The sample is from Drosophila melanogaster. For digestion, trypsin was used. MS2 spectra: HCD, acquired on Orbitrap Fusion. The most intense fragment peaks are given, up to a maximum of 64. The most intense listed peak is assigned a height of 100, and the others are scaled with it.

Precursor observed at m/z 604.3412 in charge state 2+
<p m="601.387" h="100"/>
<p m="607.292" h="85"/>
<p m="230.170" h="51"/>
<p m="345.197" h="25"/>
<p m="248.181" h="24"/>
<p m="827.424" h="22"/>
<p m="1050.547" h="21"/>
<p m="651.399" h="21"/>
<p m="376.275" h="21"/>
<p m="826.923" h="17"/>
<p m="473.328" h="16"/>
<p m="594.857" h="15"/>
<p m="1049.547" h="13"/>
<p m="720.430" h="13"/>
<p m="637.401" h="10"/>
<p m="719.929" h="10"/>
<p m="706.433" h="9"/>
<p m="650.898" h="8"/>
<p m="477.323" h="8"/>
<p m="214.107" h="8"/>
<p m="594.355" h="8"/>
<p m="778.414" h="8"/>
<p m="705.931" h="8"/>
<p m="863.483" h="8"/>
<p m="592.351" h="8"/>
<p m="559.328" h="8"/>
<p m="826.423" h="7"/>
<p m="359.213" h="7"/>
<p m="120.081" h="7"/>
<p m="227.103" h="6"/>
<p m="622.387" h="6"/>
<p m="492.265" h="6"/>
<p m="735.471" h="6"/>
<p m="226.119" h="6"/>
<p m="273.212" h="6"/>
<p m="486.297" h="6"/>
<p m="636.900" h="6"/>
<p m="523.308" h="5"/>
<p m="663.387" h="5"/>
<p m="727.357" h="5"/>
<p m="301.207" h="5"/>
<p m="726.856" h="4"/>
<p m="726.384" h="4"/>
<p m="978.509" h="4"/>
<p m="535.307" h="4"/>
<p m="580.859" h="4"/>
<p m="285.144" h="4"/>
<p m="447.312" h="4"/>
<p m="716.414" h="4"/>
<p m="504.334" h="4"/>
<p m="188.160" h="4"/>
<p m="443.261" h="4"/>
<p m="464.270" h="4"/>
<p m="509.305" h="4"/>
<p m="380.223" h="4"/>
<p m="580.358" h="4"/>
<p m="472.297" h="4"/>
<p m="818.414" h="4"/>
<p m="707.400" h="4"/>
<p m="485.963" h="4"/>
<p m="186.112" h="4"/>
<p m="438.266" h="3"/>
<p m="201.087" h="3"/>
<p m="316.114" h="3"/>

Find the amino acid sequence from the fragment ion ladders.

The 2+ precursor at m/z 604.3412 corresponds to a neutral mass of 1206.668 Da.

Series: y; read from: C-terminus; start: water plus a proton (19.018):
y1 376.275: +357.257 = K(+229.16)
y2 447.312: +71.037 = A
y3 504.334: +57.022 = G
y4 601.387: +97.053 = P
y5 716.414: +115.027 = D
y6 863.483: +147.069 = F
From the final y ion to the full peptide (MH+): 344.19 = D with the terminal +229.16

b series, N-terminal end first, starting from the mass of a proton (1.007):
b1 345.197: +344.190 = D with the terminal +229.16
b2 492.265: +147.068 = F
b3 607.292: +115.027 = D

The peptide in the match is [+229.1629]-DFDPGAK[+229.1629], at 1206.665 Da by calculation.

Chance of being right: 99%
Peak assignments: 120.08 is imm F | 226.12 is int. PGA | 230.17 is cleaved tag | 345.20 is b1+ | 376.28 is y1+ | 447.31 is y2+ | 464.27 is a2+ | 492.27 is b2+ | 504.33 is y3+ | 601.39 is y4+ | 607.29 is b3+ | 716.41 is y5+ | 863.48 is y6+